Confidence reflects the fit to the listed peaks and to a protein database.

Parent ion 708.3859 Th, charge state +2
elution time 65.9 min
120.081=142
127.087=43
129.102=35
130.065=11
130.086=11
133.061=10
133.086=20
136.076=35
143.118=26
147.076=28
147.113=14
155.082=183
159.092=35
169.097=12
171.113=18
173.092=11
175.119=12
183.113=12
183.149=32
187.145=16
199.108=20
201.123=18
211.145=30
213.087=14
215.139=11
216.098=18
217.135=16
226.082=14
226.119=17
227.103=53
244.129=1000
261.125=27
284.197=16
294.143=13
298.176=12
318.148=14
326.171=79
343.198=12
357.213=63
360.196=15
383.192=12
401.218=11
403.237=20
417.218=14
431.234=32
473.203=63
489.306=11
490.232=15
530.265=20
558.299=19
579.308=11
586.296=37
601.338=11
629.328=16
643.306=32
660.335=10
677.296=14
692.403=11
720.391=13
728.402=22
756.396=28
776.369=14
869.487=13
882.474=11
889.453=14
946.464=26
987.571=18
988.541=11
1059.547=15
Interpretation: VGFPEVM[Oxidation]LGILPGA - high, 99%
Molecular formula: C66H106N14O18S | Calculated mass: 1414.7530 Da | Intensity explained: 77% | Bond coverage: 9 of 13 | Source protein: Peroxisomal bifunctional enzyme (Ehhadh, Q9DBM2) | Protein's organism: Mus musculus | Observed mass: 1414.757 Da
Marked peaks:
immonium F: 120.081
internal PG-CO: 127.087
a2: 129.102
internal LG-CO: 143.118
y2: 147.076
internal PG: 155.082
internal LG: 171.113
internal LP-CO: 183.149
internal PE-CO: 199.108
internal LP: 211.145
y3-H2O: 226.119
internal PE: 227.103
y3: 244.129
internal M[Oxidation]L: 261.125
internal LGI: 284.197
internal M[Oxidation]LG: 318.148
internal PEV: 326.171
y4: 357.213
internal VM[Oxidation]L: 360.196
b4: 401.218
internal VM[Oxidation]LG: 417.218
internal M[Oxidation]LGI: 431.234
internal PEVM[Oxidation]: 473.203
b5: 530.265
a6: 601.338
b6: 629.328
b7: 776.369
b9-CH4SO: 882.474
b8: 889.453
b9: 946.464
b10: 1059.547

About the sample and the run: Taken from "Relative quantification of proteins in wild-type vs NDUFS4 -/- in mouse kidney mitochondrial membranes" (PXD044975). Sampled organism(s): Mus musculus. The sample: material: kidney mitochondrial membranes; genotype: wild type; health: healthy; time: age 4-5 weeks. The protein sample was treated with trypsin for digestion. For these measurements the instrument was Q Exactive HF and fragmentation was done by HCD.